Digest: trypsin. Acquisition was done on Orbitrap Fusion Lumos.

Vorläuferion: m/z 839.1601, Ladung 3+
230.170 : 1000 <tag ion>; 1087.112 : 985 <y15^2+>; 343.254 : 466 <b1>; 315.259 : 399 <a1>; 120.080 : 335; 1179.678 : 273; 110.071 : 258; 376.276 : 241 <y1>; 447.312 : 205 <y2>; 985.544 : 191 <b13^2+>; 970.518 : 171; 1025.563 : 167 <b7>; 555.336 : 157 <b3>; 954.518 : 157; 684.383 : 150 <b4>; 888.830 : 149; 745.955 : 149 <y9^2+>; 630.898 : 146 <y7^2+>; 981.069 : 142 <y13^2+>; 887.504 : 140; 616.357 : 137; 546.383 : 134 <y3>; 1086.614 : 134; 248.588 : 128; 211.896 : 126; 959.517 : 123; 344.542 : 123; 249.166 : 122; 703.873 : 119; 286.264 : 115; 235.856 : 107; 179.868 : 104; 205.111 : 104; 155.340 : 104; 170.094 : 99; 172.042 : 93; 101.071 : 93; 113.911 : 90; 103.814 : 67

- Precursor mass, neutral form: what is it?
  Neutral mass = 3 × (m/z − 1.00728) = 2514.458 Da.

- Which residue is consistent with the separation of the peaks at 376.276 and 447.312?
  The difference is 71.036, which corresponds to alanine (A), residue mass 71.037.

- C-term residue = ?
  The residue is lysine (K).

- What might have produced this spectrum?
  (+229.16)-IPDEIIDMVK(+229.16)EEVVAK(+229.16)
Estimated confidence: 0.99
Close rivals: nothing close